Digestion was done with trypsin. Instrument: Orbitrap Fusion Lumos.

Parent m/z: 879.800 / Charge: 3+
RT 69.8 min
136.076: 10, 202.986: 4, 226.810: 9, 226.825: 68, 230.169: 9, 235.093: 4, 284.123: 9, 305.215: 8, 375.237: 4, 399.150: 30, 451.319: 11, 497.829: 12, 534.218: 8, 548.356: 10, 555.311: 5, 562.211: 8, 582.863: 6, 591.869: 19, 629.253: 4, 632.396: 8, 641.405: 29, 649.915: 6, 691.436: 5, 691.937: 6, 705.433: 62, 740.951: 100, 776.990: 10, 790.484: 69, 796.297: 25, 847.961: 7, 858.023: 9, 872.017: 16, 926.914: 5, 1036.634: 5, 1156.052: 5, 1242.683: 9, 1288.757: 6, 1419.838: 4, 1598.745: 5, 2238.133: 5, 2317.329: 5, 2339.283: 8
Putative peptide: [TMTpro]-K[TMTpro]GSITSVQAVYVPADDYTD
Assignment confidence: almost certain
Next best: n/a
Theoretical neutral mass: 2636.3831 Da; Backbone bonds with an ion: 10 of 18; Taxon: Bdellovibrio bacteriovorus; Neutral mass: 2636.378 Da; Order taken from the database: K1-I4, P13-Y17, T18-D19
Explained peaks: 136.076 (immonium Y) | 235.093 (y2) | 284.123 (PAD internal) | 305.215 (cleaved tag) | 399.150 (PADD internal) | 497.829 (b4++) | 548.356 (b5++) | 562.211 (PADDY internal) | 582.863 (b6-H2O++) | 591.869 (b6++) | 632.396 (b7-H2O++) | 641.405 (b7++) | 705.433 (b8++) | 740.951 (b9++) | 790.484 (b10++) | 796.297 (y7) | 872.017 (b11++)